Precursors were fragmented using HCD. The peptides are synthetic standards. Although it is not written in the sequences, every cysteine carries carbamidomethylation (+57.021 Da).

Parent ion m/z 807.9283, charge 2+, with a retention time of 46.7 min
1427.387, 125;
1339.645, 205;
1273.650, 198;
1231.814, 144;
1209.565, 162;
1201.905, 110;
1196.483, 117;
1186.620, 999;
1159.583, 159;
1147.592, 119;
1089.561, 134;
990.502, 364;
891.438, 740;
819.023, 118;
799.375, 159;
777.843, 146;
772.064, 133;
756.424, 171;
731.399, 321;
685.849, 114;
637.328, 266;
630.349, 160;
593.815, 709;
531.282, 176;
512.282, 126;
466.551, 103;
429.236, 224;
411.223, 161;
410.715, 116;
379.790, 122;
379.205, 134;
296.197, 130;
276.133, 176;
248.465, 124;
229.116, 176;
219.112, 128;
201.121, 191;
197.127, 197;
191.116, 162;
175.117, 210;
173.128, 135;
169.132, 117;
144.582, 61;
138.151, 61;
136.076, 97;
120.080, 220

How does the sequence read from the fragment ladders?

With a charge of 2+, the precursor at m/z 807.9283 amounts to 1613.842 Da as a neutral molecule.

In the y series, reading runs from the C-terminus and begins at water plus a proton (19.018):
y1 175.117: +156.099 = R
y 531.282: +356.165 = a gap of unknown composition
y 630.349: +99.067 = V
y 731.399: +101.050 = T
y 891.438: +160.039 = C(+57.02)
y 990.502: +99.064 = V
y 1089.561: +99.059 = V
y 1186.620: +97.059 = P
y 1273.650: +87.030 = S
From the end of the y ladder to the whole peptide (MH+): 341.20 = a gap of unknown composition

b ions: N-terminus first, starting mass one proton (1.007):
b2 229.116: +228.109 = perhaps D + L/I, or E + V, or M + P (order unknown)
b4 429.236: +200.120 = perhaps L/I + S, or T + V (order unknown)

Across the two ladders, b 229.116 to the complement of y 1273.650: 113.09 = L/I

Partial sequence: <gap 228.109>LSPVVCTV<gap 356.165>R. Mass does not tell L from I, so L stands for either.

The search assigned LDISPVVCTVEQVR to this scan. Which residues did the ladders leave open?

- LD: calculated 228.111, observed 228.109
- EQV: calculated 356.170, observed 356.165
Calculated mass 1613.845 Da; observed 1613.842 Da.

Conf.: 0.99
Annotation:
175.117 → y1
531.282 → y4
630.349 → y5
731.399 → y6
891.438 → y7
990.502 → y8
1089.561 → y9
1186.620 → y10
593.815 → y10^2
1273.650 → y11
637.328 → y11^2
229.116 → b2
429.236 → b4
411.223 → b4-H2O
201.121 → a2
169.132 → int. PV-CO
197.127 → int. PV
296.197 → int. PVV